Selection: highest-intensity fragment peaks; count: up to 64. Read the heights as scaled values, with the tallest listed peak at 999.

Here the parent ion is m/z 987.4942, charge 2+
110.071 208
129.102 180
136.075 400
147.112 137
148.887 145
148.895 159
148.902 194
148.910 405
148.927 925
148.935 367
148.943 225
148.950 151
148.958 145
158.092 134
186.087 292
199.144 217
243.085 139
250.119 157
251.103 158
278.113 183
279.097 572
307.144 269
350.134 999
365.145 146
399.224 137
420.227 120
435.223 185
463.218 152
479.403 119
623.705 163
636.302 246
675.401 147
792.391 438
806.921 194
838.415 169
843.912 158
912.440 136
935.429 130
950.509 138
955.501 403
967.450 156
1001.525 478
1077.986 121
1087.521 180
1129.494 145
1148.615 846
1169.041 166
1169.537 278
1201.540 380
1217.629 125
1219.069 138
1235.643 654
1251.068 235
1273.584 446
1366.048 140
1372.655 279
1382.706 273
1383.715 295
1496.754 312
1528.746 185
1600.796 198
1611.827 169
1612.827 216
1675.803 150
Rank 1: ISNYNFSPTSTSSTNLIK
How sure: 0.90
Monoisotopic mass: 1972.9742 Da
Share of listed intensity explained: 21%
Bond coverage: 7 of 17
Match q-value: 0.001
Observed mass: 1972.974 Da
Order taken from the database: I1-Y4, P8-T9, S10-S12, S13-I17
Annotated peaks: y1-H2O (129.102), imm(Y) (136.075), y1 (147.112), y6 (675.401), y9 (950.509), y11 (1148.615), y12-H2O (1217.629), y12 (1235.643), y13 (1382.706), y13 13C (1383.715), y14 (1496.754)

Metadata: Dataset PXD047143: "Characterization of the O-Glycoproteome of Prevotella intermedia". Organism(s): Prevotella intermedia ATCC 25611 = DSM 20706. Conditions of this sample: strain: ATCC 25611. The peptides result from digestion with trypsin. Data were collected on Orbitrap Fusion Lumos.